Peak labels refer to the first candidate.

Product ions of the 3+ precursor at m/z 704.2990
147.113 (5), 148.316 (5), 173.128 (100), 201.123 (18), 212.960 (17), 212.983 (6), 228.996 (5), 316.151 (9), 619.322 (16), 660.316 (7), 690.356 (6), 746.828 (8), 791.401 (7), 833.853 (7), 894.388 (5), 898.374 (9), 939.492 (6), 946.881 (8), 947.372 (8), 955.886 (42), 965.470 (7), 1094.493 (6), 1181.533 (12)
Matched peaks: y1 +K (147.113) | y5 (619.322) | y6 +A (690.356) | y7 +T (791.401) | y9 +SS (965.470) | y13 2+ (746.828) | y14 2+ +C[Propionamide] (833.853) | y15 2+ +E (898.374) | y16 2+ +D (955.886) | b2 +SL (201.123) | b3 +D (316.151) | b16 2+ (947.372) | y16-H2O 2+ (946.881) | a2 (173.128)
Candidate: SLDEC[Propionamide]C[Propionamide]HSESSTAC[Propionamide]LNAK, 0.99
PTMs: propionamide on C5, propionamide on C6 and propionamide on C14; Error: -0.6 ppm; Intensity explained: 78%; Bond coverage: 10 of 17; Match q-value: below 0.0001

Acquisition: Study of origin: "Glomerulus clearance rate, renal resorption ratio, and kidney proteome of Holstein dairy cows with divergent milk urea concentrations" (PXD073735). Sample from Bos taurus. Recorded for this sample: strain: German Holstein; material: kidney cortex and medulla; medium: total mixed ration, 15% crude protein. Proteins were subjected to digestion with trypsin. Instrument = Q Exactive HF.